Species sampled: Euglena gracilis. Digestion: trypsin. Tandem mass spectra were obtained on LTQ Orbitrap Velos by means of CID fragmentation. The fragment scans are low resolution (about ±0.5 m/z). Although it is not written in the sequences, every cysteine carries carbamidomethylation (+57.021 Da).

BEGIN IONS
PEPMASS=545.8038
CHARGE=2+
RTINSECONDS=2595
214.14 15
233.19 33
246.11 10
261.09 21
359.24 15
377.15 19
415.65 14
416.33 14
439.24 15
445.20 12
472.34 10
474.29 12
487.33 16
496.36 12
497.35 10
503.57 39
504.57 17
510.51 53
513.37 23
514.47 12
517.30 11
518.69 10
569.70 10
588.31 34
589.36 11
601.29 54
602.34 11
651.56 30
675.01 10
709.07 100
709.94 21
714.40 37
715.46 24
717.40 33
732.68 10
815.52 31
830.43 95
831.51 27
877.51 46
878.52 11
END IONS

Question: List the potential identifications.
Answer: VNYLNQLAR (firm, 99%)

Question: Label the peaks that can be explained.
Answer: 246.11 (y2); 359.24 (y3); 487.33 (y4); 601.29 (y5); 714.40 (y6); 877.51 (y7); 439.24 (y7 2+); 496.36 (y8 2+); 214.14 (b2); 377.15 (b3); 472.34 (b4-H2O); 602.34 (y5 isotope); 878.52 (y7 isotope)

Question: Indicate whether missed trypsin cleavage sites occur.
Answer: There are none.